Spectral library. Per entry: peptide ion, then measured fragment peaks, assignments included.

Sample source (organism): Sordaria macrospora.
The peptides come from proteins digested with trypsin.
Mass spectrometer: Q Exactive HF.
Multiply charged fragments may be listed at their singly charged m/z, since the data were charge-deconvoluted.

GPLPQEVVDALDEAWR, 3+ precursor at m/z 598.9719
127.087 5 a(2)
129.103 3
136.077 4
141.102 3
147.113 3
155.082 10 b(2)
157.134 5 internal AL-CO
158.093 3 y(1)-NH3
159.077 4 internal DA-CO
159.092 7 imm. W
159.113 7
169.097 6
175.119 18 y(1)
183.149 2
185.129 2 internal AL
187.072 5 internal DA
187.109 3 internal VD-CO
197.129 2
201.124 4 internal EV-CO
215.103 7 internal VD
217.082 2 internal DE-CO
218.152 2
226.119 18 internal PQ
229.118 5 internal EV
240.171 2 a(3)
245.076 6 internal DE
268.166 7 b(3)
283.143 3
286.141 2 internal VDA
316.114 2 internal DEA
344.172 6 y(2)-NH3
355.162 18 internal PQE
361.198 14 y(2)
372.186 2
426.234 3
432.236 28 y(3)
454.230 16 internal PQEV
493.277 4 b(5)
543.269 7 y(4)-H2O
553.300 9 internal PQEVV
561.279 43 y(4)
622.323 15 b(6)
658.295 3 y(5)-H2O
659.287 2
668.328 12 internal PQEVVD
669.318 3
669.408 3
669.903 5
676.306 100 y(5)
693.398 4 a(7)
703.383 4 b(7)-H2O
704.363 4 b(7)-NH3
719.918 2
721.387 23 b(7)
789.390 26 y(6)
820.458 5 b(8)
821.449 2
860.428 15 y(7)
888.492 2
935.486 13 b(9)
975.452 26 y(8)
988.501 3
1006.520 10 b(10)
1074.520 4 y(9)
Conf.: firm, 99%

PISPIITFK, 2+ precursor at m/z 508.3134
72.082 10
84.045 3
84.082 10 imm. K-NH3
86.097 50 imm. L/I
102.056 3
110.072 3
120.081 16 imm. F
129.103 14 y(1)-H2O
130.065 3
130.087 6 y(1)-NH3
136.076 5
143.118 5
147.113 14 y(1)
159.092 15
170.060 4
171.113 3
173.129 10 internal IS-CO
175.119 14
181.098 7
183.113 3 internal IS-H2O
183.150 100 a(2)
185.093 3 internal SP
185.165 7
200.144 3
201.124 19 internal IS
211.145 31 b(2)
213.160 3
215.139 4 internal IT
229.118 3
243.134 5
255.149 6
272.176 7
273.068 2
280.166 4 b(3)-H2O
286.151 2
294.186 8
298.176 29 b(3)
303.181 4
303.218 6
324.195 3
324.233 5
383.267 3
395.229 21 b(4)
407.271 3
411.265 7
416.263 3
425.281 3
432.223 5
494.299 5
512.312 5
545.305 7
588.328 3
618.304 3
641.367 3
674.349 3
717.369 8
718.455 19 y(6)
787.479 3 y(7)-H2O
805.484 36 y(7)
814.484 6
830.453 4
845.480 3
895.448 10
918.567 8 y(8)
Conf.: firm, 99%

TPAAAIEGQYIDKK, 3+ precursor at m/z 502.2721
110.072 18
115.087 7
120.081 18
129.103 46 y(1)-H2O
130.087 18 y(1)-NH3
133.043 10
136.076 59 imm. Y
141.103 10
143.082 7
147.113 30 y(1)
157.061 7
157.134 12
166.087 10
167.056 8
169.098 14
171.113 21 a(2)
175.119 12
181.097 8 b(2)-H2O
185.129 7
186.088 11
192.102 7
199.108 13 b(2)
214.119 14 internal AAA
218.150 23
226.119 10
237.124 100
240.135 13 internal PAA
244.130 17
244.166 7
246.128 23
265.119 9
270.145 8 b(3)
274.122 8
275.208 38 y(2)
299.062 27
311.172 25 internal PAAA
335.675 11
341.183 7 b(4)
390.236 19 y(3)
394.210 12 b(5)-H2O
402.181 7
412.220 24 b(5)
415.038 9
424.257 12 internal PAAAI
440.287 11
461.238 10
525.305 12 b(6)
539.242 9
553.300 10 internal PAAAIE
590.275 12
666.384 31 y(5)
672.409 10
703.362 19
840.421 30
851.465 32 y(7)
951.451 9
980.505 23 y(8)
1093.593 8 y(9)
1164.628 10 y(10)
1224.573 13
1235.668 17 y(11)
1241.595 41
1306.698 17 y(12)
1403.760 21 y(13)
Conf.: firm, 99%